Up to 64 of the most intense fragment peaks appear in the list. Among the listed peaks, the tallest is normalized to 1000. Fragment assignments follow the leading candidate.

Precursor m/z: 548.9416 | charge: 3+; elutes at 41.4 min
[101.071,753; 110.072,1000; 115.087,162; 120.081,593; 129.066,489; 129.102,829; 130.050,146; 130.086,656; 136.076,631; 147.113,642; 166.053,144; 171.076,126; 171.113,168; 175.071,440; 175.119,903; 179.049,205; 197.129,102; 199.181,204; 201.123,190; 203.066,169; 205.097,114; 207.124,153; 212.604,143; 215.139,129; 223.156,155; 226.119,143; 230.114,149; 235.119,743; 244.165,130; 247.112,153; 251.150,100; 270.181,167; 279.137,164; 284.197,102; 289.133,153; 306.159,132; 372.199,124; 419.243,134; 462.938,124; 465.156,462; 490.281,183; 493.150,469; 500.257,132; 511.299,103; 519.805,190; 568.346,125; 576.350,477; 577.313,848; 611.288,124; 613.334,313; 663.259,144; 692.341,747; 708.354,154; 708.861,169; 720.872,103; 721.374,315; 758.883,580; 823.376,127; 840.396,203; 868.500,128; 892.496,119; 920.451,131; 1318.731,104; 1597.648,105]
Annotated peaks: 175.119 = y1, 306.159 = y2, 419.243 = y3, 490.281 = y4, 577.313 = y5, 692.341 = y6, 920.451 = y8, 708.354 = y12++, 758.883 = y13++, 129.066 = b2, 230.114 = b3, 500.257 = b5, 840.396 = b8, 289.133 = y2-NH3, 823.376 = b8-NH3, 101.071 = a2, 372.199 = internal-TNR, 708.861 = y12++ M+1
Candidate: GATNRPQDLDSAIMR
ID confidence: high
PTMs: none
Chemical formula: C66H113N23O24S
Calculated mass: 1643.8050 Da
Mass error: -1.2 ppm
Explained intensity: 33%
From protein: Outer mitochondrial transmembrane helix translocase (ATAD1, Q8NBU5)
Precursor neutral mass: 1643.803 Da

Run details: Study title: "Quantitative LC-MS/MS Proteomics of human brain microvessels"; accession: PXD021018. The sample comes from Homo sapiens. Sample conditions: material: brain microvessels; extract: tryptic peptides (FASP). enzyme=trypsin. Spectra were recorded on Q Exactive HF using HCD fragmentation.